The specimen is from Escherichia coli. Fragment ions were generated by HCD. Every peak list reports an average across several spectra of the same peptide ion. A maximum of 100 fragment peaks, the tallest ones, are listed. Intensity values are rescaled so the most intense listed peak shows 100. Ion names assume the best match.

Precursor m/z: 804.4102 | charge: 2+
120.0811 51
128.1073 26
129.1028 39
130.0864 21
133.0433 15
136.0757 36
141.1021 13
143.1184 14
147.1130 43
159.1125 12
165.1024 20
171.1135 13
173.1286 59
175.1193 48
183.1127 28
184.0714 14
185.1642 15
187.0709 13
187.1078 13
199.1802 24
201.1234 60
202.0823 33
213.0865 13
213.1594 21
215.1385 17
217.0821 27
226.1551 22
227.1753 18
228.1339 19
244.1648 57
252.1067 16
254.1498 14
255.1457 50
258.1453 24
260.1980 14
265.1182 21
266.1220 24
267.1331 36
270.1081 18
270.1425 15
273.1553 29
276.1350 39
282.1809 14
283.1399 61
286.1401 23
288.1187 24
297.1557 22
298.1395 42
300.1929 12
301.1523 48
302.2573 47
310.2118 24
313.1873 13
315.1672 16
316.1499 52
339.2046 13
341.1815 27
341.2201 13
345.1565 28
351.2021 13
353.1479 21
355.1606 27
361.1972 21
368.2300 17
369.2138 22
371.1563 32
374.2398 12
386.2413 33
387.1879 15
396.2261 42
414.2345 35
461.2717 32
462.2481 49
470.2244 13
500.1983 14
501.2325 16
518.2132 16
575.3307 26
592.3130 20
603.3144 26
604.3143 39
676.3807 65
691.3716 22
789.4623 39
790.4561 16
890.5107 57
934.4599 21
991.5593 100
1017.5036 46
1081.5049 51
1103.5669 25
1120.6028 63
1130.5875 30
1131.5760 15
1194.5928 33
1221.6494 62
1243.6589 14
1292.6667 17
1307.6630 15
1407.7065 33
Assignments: 147.1130 = y1, 260.1980 = y2, 374.2398 = y3, 461.2717 = y4, 592.3130 = y5, 691.3716 = y6, 934.4599 = y8, 1081.5049 = y9, 1194.5928 = y10, 1307.6630 = y11, 202.0823 = b3, 301.1523 = b4, 414.2345 = b5, 129.1028 = y1-H2O, 130.0864 = y1-NH3, 1017.5036 = y9-CH4SO, 1130.5875 = y10-CH4SO, 1243.6589 = y11-CH4SO, 184.0714 = b3-H2O, 283.1399 = b4-H2O, 396.2261 = b5-H2O, 273.1553 = a4, 386.2413 = a5, 1131.5760 = y10-CH4SO 13C
Plausible peptides:
1) GGSVLIM[+15.9949]ENVMSNLK: 99%
Mods: oxidation on M7
Elemental formula: C67H118N18O23S2
Monoisotopic mass: 1606.8059 Da
Cleavages seen: 11 of 14
Source protein: Putative lipoprotein AcfD homolog (yghJ, P0CK95)
Organism: Escherichia coli
Residues whose order the peaks leave open: G1-S3, E8-N9